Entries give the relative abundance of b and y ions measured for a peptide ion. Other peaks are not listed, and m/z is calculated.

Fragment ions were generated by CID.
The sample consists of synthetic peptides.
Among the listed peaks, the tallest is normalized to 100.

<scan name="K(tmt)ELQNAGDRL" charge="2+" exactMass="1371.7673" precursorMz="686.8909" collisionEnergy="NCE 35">
<peak_list>
<Peak mz="288.203" intensity="52" annotation="y2"/>
<Peak mz="457.269" intensity="5" annotation="b6(2+)"/>
<Peak mz="460.251" intensity="5" annotation="y4"/>
<Peak mz="485.780" intensity="5" annotation="b7(2+)"/>
<Peak mz="487.308" intensity="52" annotation="b2"/>
<Peak mz="531.289" intensity="10" annotation="y5"/>
<Peak mz="600.392" intensity="24" annotation="b3"/>
<Peak mz="621.344" intensity="90" annotation="b9(2+)"/>
<Peak mz="645.331" intensity="10" annotation="y6"/>
<Peak mz="728.450" intensity="24" annotation="b4"/>
<Peak mz="773.390" intensity="10" annotation="y7"/>
<Peak mz="842.493" intensity="24" annotation="b5"/>
<Peak mz="886.474" intensity="52" annotation="y8"/>
<Peak mz="913.530" intensity="29" annotation="b6"/>
<Peak mz="970.552" intensity="10" annotation="b7"/>
<Peak mz="1085.579" intensity="100" annotation="b8"/>
</peak_list>
</scan>

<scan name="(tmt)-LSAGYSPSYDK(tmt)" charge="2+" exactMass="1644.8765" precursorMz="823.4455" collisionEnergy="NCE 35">
<peak_list>
<Peak mz="343.254" intensity="26" annotation="b1"/>
<Peak mz="376.276" intensity="100" annotation="y1"/>
<Peak mz="430.286" intensity="29" annotation="b2"/>
<Peak mz="463.245" intensity="2" annotation="y6(2+)"/>
<Peak mz="491.303" intensity="13" annotation="y2"/>
<Peak mz="501.323" intensity="25" annotation="b3"/>
<Peak mz="558.345" intensity="34" annotation="b4"/>
<Peak mz="608.806" intensity="1" annotation="y9(2+)"/>
<Peak mz="654.366" intensity="10" annotation="y3"/>
<Peak mz="721.408" intensity="55" annotation="b5"/>
<Peak mz="741.398" intensity="9" annotation="y4"/>
<Peak mz="808.440" intensity="72" annotation="b6"/>
<Peak mz="838.451" intensity="80" annotation="y5"/>
<Peak mz="905.493" intensity="2" annotation="b7"/>
<Peak mz="925.483" intensity="61" annotation="y6"/>
<Peak mz="992.525" intensity="7" annotation="b8"/>
<Peak mz="1088.546" intensity="18" annotation="y7"/>
<Peak mz="1145.568" intensity="45" annotation="y8"/>
<Peak mz="1155.588" intensity="8" annotation="b9"/>
<Peak mz="1216.605" intensity="22" annotation="y9"/>
<Peak mz="1270.615" intensity="93" annotation="b10"/>
<Peak mz="1303.637" intensity="47" annotation="y10"/>
</peak_list>
</scan>

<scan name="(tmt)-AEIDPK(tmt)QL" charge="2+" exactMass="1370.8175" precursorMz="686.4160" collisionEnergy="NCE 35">
<peak_list>
<Peak mz="301.207" intensity="5" annotation="b1"/>
<Peak mz="430.250" intensity="10" annotation="b2"/>
<Peak mz="471.795" intensity="4" annotation="y6(2+)"/>
<Peak mz="536.316" intensity="4" annotation="y7(2+)"/>
<Peak mz="543.334" intensity="6" annotation="b3"/>
<Peak mz="556.839" intensity="6" annotation="b6(2+)"/>
<Peak mz="617.418" intensity="1" annotation="y3"/>
<Peak mz="620.869" intensity="14" annotation="b7(2+)"/>
<Peak mz="658.361" intensity="100" annotation="b4"/>
<Peak mz="714.471" intensity="94" annotation="y4"/>
<Peak mz="829.498" intensity="5" annotation="y5"/>
<Peak mz="942.582" intensity="4" annotation="y6"/>
<Peak mz="1071.625" intensity="3" annotation="y7"/>
</peak_list>
</scan>

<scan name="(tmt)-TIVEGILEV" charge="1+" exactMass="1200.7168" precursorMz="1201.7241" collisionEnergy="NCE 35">
<peak_list>
<Peak mz="444.302" intensity="11" annotation="b2"/>
<Peak mz="543.370" intensity="17" annotation="b3"/>
<Peak mz="672.413" intensity="34" annotation="b4"/>
<Peak mz="729.434" intensity="47" annotation="b5"/>
<Peak mz="842.518" intensity="90" annotation="b6"/>
<Peak mz="955.603" intensity="71" annotation="b7"/>
<Peak mz="1084.645" intensity="100" annotation="b8"/>
</peak_list>
</scan>

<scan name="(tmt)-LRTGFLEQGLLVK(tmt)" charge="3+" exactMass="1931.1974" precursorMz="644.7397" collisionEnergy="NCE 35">
<peak_list>
<Peak mz="294.718" intensity="2" annotation="y3(2+)"/>
<Peak mz="343.254" intensity="3" annotation="b1"/>
<Peak mz="351.260" intensity="1" annotation="y4(2+)"/>
<Peak mz="376.276" intensity="52" annotation="y1"/>
<Peak mz="402.750" intensity="2" annotation="b5(2+)"/>
<Peak mz="443.800" intensity="2" annotation="y6(2+)"/>
<Peak mz="459.292" intensity="5" annotation="b6(2+)"/>
<Peak mz="475.344" intensity="77" annotation="y2"/>
<Peak mz="499.355" intensity="2" annotation="b2"/>
<Peak mz="508.321" intensity="1" annotation="y7(2+)"/>
<Peak mz="523.813" intensity="45" annotation="b7(2+)"/>
<Peak mz="564.863" intensity="2" annotation="y8(2+)"/>
<Peak mz="587.843" intensity="37" annotation="b8(2+)"/>
<Peak mz="588.428" intensity="76" annotation="y3"/>
<Peak mz="600.403" intensity="4" annotation="b3"/>
<Peak mz="616.353" intensity="78" annotation="b9(2+)"/>
<Peak mz="638.397" intensity="8" annotation="y9(2+)"/>
<Peak mz="672.896" intensity="100" annotation="b10(2+)"/>
<Peak mz="701.512" intensity="10" annotation="y4"/>
<Peak mz="729.438" intensity="93" annotation="b11(2+)"/>
<Peak mz="758.534" intensity="28" annotation="y5"/>
<Peak mz="778.972" intensity="20" annotation="b12(2+)"/>
<Peak mz="795.482" intensity="3" annotation="y12(2+)"/>
<Peak mz="804.493" intensity="2" annotation="b5"/>
<Peak mz="886.592" intensity="10" annotation="y6"/>
<Peak mz="917.577" intensity="5" annotation="b6"/>
<Peak mz="1015.635" intensity="4" annotation="y7"/>
<Peak mz="1046.620" intensity="10" annotation="b7"/>
<Peak mz="1174.678" intensity="2" annotation="b8"/>
<Peak mz="1231.700" intensity="6" annotation="b9"/>
<Peak mz="1344.784" intensity="4" annotation="b10"/>
<Peak mz="1457.868" intensity="1" annotation="b11"/>
</peak_list>
</scan>

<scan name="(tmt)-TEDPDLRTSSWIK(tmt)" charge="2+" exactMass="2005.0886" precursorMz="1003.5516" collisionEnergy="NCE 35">
<peak_list>
<Peak mz="331.218" intensity="1" annotation="b1"/>
<Peak mz="376.276" intensity="12" annotation="y1"/>
<Peak mz="460.260" intensity="9" annotation="b2"/>
<Peak mz="489.360" intensity="5" annotation="y2"/>
<Peak mz="575.287" intensity="74" annotation="b3"/>
<Peak mz="610.372" intensity="100" annotation="y8(2+)"/>
<Peak mz="675.439" intensity="3" annotation="y3"/>
<Peak mz="716.411" intensity="84" annotation="y10(2+)"/>
<Peak mz="759.375" intensity="2" annotation="b11(2+)"/>
<Peak mz="762.471" intensity="2" annotation="y4"/>
<Peak mz="773.925" intensity="8" annotation="y11(2+)"/>
<Peak mz="787.367" intensity="52" annotation="b5"/>
<Peak mz="815.917" intensity="8" annotation="b12(2+)"/>
<Peak mz="838.446" intensity="1" annotation="y12(2+)"/>
<Peak mz="849.503" intensity="3" annotation="y5"/>
<Peak mz="900.451" intensity="2" annotation="b6"/>
<Peak mz="950.551" intensity="6" annotation="y6"/>
<Peak mz="1056.552" intensity="4" annotation="b7"/>
<Peak mz="1106.652" intensity="3" annotation="y7"/>
<Peak mz="1219.736" intensity="75" annotation="y8"/>
<Peak mz="1244.632" intensity="1" annotation="b9"/>
<Peak mz="1331.664" intensity="1" annotation="b10"/>
<Peak mz="1334.763" intensity="1" annotation="y9"/>
<Peak mz="1431.816" intensity="72" annotation="y10"/>
<Peak mz="1517.743" intensity="1" annotation="b11"/>
<Peak mz="1546.843" intensity="4" annotation="y11"/>
<Peak mz="1630.827" intensity="7" annotation="b12"/>
</peak_list>
</scan>

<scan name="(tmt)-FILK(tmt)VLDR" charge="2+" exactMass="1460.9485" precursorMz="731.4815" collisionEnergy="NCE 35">
<peak_list>
<Peak mz="290.146" intensity="1" annotation="y2"/>
<Peak mz="377.239" intensity="9" annotation="b1"/>
<Peak mz="403.230" intensity="1" annotation="y3"/>
<Peak mz="430.282" intensity="2" annotation="y5(2+)"/>
<Peak mz="480.836" intensity="4" annotation="b4(2+)"/>
<Peak mz="486.824" intensity="1" annotation="y6(2+)"/>
<Peak mz="490.323" intensity="8" annotation="b2"/>
<Peak mz="502.298" intensity="4" annotation="y4"/>
<Peak mz="530.370" intensity="6" annotation="b5(2+)"/>
<Peak mz="543.366" intensity="4" annotation="y7(2+)"/>
<Peak mz="586.912" intensity="8" annotation="b6(2+)"/>
<Peak mz="603.407" intensity="6" annotation="b3"/>
<Peak mz="644.426" intensity="100" annotation="b7(2+)"/>
<Peak mz="859.556" intensity="6" annotation="y5"/>
<Peak mz="960.665" intensity="4" annotation="b4"/>
<Peak mz="972.640" intensity="9" annotation="y6"/>
<Peak mz="1059.733" intensity="4" annotation="b5"/>
<Peak mz="1085.724" intensity="10" annotation="y7"/>
<Peak mz="1172.817" intensity="4" annotation="b6"/>
<Peak mz="1287.844" intensity="85" annotation="b7"/>
</peak_list>
</scan>